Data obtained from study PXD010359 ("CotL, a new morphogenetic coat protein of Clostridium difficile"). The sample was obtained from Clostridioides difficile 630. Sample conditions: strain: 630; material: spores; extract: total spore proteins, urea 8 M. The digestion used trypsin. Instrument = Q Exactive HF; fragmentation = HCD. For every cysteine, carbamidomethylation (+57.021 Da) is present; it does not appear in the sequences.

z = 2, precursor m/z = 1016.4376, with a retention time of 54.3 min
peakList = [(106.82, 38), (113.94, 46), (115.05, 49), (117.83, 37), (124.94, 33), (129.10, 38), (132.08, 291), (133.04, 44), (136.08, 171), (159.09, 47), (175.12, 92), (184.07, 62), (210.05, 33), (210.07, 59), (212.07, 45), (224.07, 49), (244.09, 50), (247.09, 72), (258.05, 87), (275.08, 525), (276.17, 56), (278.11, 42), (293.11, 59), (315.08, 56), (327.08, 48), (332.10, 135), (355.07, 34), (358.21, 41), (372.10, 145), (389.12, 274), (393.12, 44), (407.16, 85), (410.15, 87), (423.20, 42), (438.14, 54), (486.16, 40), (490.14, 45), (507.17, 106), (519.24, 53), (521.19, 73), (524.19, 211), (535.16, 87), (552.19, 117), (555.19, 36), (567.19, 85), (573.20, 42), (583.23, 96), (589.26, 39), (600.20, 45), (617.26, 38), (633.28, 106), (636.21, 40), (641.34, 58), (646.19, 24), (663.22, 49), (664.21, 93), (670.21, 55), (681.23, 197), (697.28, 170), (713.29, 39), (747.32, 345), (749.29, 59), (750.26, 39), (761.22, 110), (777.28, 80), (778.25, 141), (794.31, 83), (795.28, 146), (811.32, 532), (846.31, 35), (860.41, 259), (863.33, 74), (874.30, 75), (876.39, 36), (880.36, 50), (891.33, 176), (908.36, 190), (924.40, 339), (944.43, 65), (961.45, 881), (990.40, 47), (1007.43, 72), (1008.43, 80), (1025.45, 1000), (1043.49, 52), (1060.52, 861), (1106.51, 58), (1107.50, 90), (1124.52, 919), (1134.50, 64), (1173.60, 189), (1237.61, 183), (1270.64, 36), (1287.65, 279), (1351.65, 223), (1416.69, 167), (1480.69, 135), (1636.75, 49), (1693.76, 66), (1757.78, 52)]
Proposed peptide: NCGGYENIVTLNNCM[Oxidation]TR
Probability correct: 99%
Explained intensity: 79%; Bonds covered: 15 of 16; Source protein: PTS system, glucose-like IIBC component (CD630_30890, Q184S5); Species: Clostridioides difficile; Observed mass: 2030.861 Da; Order taken from the database: N1-C2
Peak labels: 115.05 is int. GG | 133.04 is immonium C(cam) | 136.08 is immonium Y | 175.12 is y1 | 244.09 is int. EN | 247.09 is a2 | 258.05 is b2-NH3 | 275.08 is b2 | 276.17 is y2 | 278.11 is int. GGY | 293.11 is int. YE | 315.08 is b3-NH3 | 332.10 is b3 | 372.10 is b4-NH3 | 389.12 is b4 | 407.16 is int. YEN | 423.20 is y3 | 438.14 is int. CGGY | 519.24 is y4-CH4SO | 524.19 is a5 | 535.16 is b5-NH3 | 552.19 is b5 | 583.23 is y4 | 633.28 is y5-CH4SO | 663.22 is b6-H2O | 664.21 is b6-NH3 | 681.23 is b6 | 697.28 is y5 | 747.32 is y6-CH4SO | 778.25 is b7-NH3 | 795.28 is b7 | 811.32 is y6 | 860.41 is y7-CH4SO | 880.36 is a8 | 891.33 is b8-NH3 | 908.36 is b8 | 924.40 is y7 | 961.45 is y8-CH4SO | 990.40 is b9-NH3 | 1007.43 is b9 | 1008.43 is y8-NH3 | 1025.45 is y8 | 1060.52 is y9-CH4SO | 1106.51 is y9-H2O | 1107.50 is y9-NH3 | 1124.52 is y9 | 1173.60 is y10-CH4SO | 1237.61 is y10 | 1287.65 is y11-CH4SO | 1351.65 is y11 | 1416.69 is y12-CH4SO | 1480.69 is y12